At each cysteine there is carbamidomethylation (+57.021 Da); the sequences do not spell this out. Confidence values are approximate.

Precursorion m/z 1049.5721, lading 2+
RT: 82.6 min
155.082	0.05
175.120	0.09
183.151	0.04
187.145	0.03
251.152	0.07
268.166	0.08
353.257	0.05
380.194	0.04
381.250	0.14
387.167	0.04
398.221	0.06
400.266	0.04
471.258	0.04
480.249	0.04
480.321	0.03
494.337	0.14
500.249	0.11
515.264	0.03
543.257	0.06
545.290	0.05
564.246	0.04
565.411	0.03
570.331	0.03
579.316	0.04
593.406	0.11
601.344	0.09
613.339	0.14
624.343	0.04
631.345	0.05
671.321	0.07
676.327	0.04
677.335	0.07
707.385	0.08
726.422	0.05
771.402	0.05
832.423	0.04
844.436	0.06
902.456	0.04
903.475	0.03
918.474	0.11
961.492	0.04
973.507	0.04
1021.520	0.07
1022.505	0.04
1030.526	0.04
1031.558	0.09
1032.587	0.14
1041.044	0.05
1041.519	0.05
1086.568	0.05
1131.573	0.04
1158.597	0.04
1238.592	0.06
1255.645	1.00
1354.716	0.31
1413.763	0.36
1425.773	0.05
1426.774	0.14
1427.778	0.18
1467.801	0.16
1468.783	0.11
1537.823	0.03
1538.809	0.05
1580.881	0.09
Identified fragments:
175.12,y1 +R
601.34,y5
844.44,y7 +QD
1030.53,y9 +SV
1158.60,y10 +Q
1255.65,y11 +P
1354.72,y12 +V
1467.80,y13 +I
1580.88,y14 +L
631.35,b6
387.17,b4-18
500.25,b5-18
613.34,b6-18
726.42,b7-18
155.08,internal-PG
268.17,internal-PGL
381.25,internal-PGLL
494.34,internal-PGLLI
593.41,internal-PGLLIV
Proposed peptides: {"SYPGLLIVPQSVQDNALQR": "99%"}
Calculated mass: 2097.1219 Da
Bond coverage: 9 of 18
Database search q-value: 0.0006
Source protein: Myotubularin-related protein 5 (SBF1, O95248)
Protein positions: 1165-1183
Organism: Homo sapiens
Neutral mass: 2097.130 Da
Order not fixed by the main ion series: S1-L5, S11-V12, Q13-D14, N15-Q18

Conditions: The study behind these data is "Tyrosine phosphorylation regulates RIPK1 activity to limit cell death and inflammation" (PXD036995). Species: Homo sapiens. The sample: strain: HEK293T; material: cells; genotype: overexpression of Flag-tagged human RIPK1; treatment: anti-Flag pull-down of Flag-RIPK1; extract: anti-Flag immunoprecipitate, in-gel tryptic digest. Enzymatic digestion was performed using trypsin. MS/MS on Orbitrap Fusion, fragmentation by HCD.